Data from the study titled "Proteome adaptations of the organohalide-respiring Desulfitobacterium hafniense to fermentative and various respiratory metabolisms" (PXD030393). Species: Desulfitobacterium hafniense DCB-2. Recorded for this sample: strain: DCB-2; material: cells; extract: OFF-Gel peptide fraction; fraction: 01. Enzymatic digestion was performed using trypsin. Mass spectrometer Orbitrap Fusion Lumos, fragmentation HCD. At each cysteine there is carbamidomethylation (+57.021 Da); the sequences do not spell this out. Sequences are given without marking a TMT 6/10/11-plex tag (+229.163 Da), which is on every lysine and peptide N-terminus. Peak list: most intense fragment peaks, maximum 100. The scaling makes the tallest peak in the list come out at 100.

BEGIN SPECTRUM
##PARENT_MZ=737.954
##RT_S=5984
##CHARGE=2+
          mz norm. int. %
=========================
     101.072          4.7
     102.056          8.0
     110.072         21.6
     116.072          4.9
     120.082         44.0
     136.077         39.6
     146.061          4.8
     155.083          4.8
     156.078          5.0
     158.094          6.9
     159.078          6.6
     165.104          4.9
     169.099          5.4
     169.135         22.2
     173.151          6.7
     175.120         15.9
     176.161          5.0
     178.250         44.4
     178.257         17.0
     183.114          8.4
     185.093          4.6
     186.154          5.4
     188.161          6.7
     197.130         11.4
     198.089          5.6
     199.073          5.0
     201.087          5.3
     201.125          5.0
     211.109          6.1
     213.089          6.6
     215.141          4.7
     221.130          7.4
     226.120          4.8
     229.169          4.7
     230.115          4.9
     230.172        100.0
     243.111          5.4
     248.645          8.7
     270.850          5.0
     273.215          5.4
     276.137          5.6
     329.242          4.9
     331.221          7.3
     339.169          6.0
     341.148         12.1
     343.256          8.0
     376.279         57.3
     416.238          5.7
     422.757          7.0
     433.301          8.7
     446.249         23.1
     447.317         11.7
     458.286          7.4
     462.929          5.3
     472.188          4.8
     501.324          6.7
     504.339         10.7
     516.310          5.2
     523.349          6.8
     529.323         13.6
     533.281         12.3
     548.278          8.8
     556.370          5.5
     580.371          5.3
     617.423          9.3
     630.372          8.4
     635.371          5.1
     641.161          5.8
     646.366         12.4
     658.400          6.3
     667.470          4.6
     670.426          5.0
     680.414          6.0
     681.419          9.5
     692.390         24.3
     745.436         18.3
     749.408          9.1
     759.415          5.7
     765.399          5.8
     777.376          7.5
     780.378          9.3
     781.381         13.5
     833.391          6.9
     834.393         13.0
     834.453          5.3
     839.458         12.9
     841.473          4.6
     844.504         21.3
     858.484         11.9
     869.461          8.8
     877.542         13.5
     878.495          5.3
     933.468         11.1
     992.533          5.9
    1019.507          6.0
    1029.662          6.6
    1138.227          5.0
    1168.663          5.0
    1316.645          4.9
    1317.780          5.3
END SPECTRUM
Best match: TDIAEVLAGK (90%)
Formula: C60[13C]8H117N13[15N]2O20 | Theoretical neutral mass: 1473.8808 Da | Share of listed intensity explained: 24% | Bond coverage: 8 of 9 | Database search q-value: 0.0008 | Protein: histidine kinase (Dhaf_3738, B8FRJ4) | Species: Desulfitobacterium hafniense | Residues whose order the peaks leave open: I3-A4
Explained peaks:
y1	376.279
y2	433.301
y3	504.339
y4	617.423
y8	1029.662
b1	331.221
b2	446.249
b4	630.372
b5	759.415
b6	858.484
imm E	102.056
tag ion	230.172